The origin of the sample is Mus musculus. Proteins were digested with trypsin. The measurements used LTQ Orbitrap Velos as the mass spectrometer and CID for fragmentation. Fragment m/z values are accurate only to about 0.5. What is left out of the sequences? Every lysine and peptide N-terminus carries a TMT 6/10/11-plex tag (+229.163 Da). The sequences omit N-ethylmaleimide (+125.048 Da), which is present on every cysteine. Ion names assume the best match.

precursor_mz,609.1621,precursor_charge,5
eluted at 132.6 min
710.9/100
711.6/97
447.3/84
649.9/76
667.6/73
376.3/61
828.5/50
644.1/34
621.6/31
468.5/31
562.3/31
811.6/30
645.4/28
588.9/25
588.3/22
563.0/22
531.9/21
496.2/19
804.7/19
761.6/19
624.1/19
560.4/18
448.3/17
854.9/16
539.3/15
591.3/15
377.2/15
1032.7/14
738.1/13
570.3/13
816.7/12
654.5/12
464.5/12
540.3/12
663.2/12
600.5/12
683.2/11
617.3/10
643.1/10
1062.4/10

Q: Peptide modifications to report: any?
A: No reportable modification.

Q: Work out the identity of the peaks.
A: 376.3 y1 +K; 447.3 y2 +A; 560.4 y3 +I; 539.3 y8^2; 811.6 y13^2; 570.3 b3 +ILN; 464.5 b4^2 +K; 562.3 b6^2 +PV; 654.5 b8^2 +PS; 710.9 b9^2 +L; 816.7 b11^2 +PN; 1032.7 b15^2; 377.2 y1+i; 448.3 y2+i

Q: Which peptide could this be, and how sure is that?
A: ILNKPVPSLPNMDSVFAEAIAK
Confidence in the match: 0.99

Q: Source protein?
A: Peroxisomal bifunctional enzyme (Ehhadh, Q9DBM2), residues 196 to 217.

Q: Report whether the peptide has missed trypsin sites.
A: None.

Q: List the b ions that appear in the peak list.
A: b3, b4, b6, b8, b9, b11 and b15.